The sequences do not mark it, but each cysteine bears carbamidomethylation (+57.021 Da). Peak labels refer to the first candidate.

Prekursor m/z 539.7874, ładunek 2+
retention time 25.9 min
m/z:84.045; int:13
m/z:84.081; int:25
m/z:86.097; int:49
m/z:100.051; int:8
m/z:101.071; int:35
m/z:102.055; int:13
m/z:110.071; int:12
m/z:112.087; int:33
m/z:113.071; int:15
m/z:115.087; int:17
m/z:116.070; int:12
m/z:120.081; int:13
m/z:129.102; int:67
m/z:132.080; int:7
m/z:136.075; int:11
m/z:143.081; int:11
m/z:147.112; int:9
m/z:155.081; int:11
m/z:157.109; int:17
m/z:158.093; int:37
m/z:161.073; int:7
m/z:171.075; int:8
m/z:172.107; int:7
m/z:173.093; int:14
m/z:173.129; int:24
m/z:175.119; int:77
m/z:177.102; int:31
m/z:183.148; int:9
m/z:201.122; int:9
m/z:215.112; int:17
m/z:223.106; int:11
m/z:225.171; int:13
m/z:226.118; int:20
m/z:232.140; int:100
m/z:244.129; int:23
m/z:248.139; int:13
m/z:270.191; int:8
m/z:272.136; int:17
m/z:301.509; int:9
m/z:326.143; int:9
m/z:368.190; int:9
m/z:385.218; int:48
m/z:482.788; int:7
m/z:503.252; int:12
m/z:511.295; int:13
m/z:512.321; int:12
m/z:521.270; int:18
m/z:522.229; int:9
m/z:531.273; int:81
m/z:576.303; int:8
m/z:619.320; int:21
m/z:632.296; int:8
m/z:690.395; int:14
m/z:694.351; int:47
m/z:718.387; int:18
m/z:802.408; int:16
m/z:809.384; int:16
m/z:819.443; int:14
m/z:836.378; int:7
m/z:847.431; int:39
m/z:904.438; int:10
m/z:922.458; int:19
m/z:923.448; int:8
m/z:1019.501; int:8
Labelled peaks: 84.045 -> imm(E-H2O), 86.097 -> imm(L/I), 102.055 -> imm(E), 112.087 -> imm(R-NH3), 136.075 -> imm(Y), 157.109 -> y1-H2O, 158.093 -> y1-NH3, 175.119 -> y1, 215.112 -> y2-NH3, 232.140 -> y2, 270.191 -> b2, 368.190 -> b3-NH3, 385.218 -> b3, 531.273 -> prec-NH3++, 619.320 -> b5, 690.395 -> a6, 694.351 -> y6, 718.387 -> b6, 809.384 -> y7, 847.431 -> b7, 922.458 -> y8
Sequence: RLDAYVEGR, probability 99%
Modified residues: none | Elemental formula: C46H75N15O15 | Calculated monoisotopic mass: 1077.5567 Da | Error: +3.3 ppm | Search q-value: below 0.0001 | Protein's organism: Streptomyces peucetius | Measured neutral mass: 1077.560 Da | Order not fixed by the main ion series: A4-Y5

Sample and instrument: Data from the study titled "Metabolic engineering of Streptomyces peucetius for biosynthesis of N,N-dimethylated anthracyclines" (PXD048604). The sample analysed here came from Streptomyces peucetius subsp. caesius. Proteins were proteolysed with trypsin. MS instrument: Q Exactive HF | fragmentation: HCD.